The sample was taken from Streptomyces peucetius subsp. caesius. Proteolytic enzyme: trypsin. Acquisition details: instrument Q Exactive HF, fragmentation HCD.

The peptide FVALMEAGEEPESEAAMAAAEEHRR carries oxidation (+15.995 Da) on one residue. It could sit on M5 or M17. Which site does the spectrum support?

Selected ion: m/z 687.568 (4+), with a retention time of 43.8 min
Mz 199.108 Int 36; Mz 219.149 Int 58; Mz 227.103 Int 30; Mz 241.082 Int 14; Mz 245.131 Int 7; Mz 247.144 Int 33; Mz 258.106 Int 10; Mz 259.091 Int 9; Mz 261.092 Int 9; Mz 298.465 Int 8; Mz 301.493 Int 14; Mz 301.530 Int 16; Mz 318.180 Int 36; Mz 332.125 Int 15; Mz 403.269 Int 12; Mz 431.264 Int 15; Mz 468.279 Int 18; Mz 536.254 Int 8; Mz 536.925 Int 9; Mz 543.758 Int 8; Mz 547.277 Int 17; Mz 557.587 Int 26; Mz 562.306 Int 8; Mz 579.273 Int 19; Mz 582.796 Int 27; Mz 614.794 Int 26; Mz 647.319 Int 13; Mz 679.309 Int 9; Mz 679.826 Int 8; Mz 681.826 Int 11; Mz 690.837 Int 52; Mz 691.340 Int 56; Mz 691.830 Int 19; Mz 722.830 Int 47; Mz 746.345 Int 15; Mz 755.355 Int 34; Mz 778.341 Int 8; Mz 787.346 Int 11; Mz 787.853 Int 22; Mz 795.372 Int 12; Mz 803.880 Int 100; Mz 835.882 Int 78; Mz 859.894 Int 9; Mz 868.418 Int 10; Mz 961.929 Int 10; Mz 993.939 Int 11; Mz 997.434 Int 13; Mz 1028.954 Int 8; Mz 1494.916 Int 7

The residue carrying it is M17: FVALMEAGEEPESEAAM(ox)AAAEEHRR. What is seen for b6+ at 691.340, y13++ at 722.830 and y15++ at 835.882 fits M17 and does not fit M5.

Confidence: very high, 99%
Peak assignments: y15-CH4SO++ 803.880; y15++ 835.882; a2+ 219.149; b6+ 691.340; y13-CH4SO++ 690.837; y13++ 722.830; internal EP-CO 199.108; b3+ 318.180; y14-CH4SO++ 755.355; b2+ 247.144; internal EP 227.103; y11-CH4SO++ 582.796; y11++ 614.794; y15+++ 557.587; y10++ 579.273; y3+ 468.279; y10-CH4SO++ 547.277; b4+ 431.264; internal MEA 332.125; internal EE-H2O 241.082; y12-CH4SO++ 647.319; a4+ 403.269; y14++ 787.346; internal EAG 258.106; internal EE 259.091; internal ME 261.092; y12++ 679.309; y19++ 1028.954; b5+ 562.306; y9++ 543.758; y14-H2O++ 778.341; internal LM 245.131